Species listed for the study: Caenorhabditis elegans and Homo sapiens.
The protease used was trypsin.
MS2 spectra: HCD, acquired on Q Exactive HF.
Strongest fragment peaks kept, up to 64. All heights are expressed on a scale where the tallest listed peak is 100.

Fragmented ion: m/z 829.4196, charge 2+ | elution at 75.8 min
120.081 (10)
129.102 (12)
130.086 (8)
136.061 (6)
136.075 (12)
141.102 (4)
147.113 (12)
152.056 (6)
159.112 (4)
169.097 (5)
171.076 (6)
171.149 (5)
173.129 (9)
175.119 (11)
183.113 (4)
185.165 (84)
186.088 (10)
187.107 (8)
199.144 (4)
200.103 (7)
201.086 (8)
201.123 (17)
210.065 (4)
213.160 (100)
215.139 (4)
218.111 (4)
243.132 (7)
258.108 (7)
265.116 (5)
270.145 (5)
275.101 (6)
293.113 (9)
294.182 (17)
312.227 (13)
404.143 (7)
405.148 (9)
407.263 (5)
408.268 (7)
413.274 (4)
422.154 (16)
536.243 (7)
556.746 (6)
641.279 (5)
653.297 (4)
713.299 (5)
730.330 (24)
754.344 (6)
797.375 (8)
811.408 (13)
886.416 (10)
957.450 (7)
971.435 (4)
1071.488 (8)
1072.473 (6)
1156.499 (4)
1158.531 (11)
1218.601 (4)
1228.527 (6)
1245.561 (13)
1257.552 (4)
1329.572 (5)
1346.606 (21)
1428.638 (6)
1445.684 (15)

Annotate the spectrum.
F immonium: 120.08
int VV-CO: 171.15
int VT-CO: 173.13
int VT-H2O: 183.11
a(2): 185.17
int NA: 186.09
int VV: 199.14
y(2)-H2O: 200.10
y(2)-NH3: 201.09
int VT: 201.12
b(2): 213.16
y(2): 218.11
y(3)-NH3: 258.11
b(3): 312.23
b(4): 413.27
y(5): 536.24
y(7)-NH3: 713.30
y(7): 730.33
y(9): 886.42
y(10): 957.45
y(11): 1071.49
y(12): 1158.53
b(13)-H2O: 1218.60
y(13)-NH3: 1228.53
y(13): 1245.56
y(14)-NH3: 1329.57
y(14): 1346.61
y(15)-NH3: 1428.64
y(15): 1445.68

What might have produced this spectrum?
1. IVVTSSNAGVHGNFGQA	99%

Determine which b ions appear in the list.
b2, b3 and b4.